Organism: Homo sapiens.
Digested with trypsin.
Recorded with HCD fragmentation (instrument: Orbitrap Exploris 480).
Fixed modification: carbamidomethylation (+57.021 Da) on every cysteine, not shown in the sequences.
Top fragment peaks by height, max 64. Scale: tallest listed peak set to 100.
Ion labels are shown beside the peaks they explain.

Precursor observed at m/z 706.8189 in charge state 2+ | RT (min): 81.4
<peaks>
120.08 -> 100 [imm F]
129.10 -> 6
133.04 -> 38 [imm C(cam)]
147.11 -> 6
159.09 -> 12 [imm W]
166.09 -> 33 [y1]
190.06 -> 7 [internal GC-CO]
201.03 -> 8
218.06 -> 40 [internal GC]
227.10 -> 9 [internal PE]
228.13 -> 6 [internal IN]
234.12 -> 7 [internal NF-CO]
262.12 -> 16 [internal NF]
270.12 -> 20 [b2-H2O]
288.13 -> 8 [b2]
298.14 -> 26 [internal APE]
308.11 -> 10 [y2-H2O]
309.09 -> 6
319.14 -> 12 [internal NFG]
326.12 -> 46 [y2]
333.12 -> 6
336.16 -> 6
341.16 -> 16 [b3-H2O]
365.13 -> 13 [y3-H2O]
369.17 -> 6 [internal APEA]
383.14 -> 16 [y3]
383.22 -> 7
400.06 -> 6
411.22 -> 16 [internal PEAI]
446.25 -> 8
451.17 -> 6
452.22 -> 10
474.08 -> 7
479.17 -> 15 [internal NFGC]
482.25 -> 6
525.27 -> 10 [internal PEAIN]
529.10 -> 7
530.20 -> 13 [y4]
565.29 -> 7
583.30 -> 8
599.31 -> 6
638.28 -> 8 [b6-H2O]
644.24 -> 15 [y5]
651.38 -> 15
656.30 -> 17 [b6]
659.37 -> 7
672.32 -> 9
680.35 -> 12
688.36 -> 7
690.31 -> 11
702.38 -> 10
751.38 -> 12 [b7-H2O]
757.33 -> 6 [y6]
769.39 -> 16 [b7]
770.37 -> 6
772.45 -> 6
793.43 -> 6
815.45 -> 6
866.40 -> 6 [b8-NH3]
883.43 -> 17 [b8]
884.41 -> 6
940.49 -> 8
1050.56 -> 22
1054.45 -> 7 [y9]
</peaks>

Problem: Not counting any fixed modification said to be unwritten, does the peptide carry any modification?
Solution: Nope.

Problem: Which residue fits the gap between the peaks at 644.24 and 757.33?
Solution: Subtraction gives 113.09, which matches the residue mass of leucine or isoleucine (L/I) (113.08).

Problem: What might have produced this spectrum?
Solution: WTAPEAINFGCF (confidence 99%)

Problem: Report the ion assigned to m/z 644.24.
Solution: The m/z 644.24 peak is y5, meaning the last 5 residues (NFGCF), charge 1+.

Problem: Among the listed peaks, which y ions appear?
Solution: y1, y2, y3, y4, y5, y6 and y9.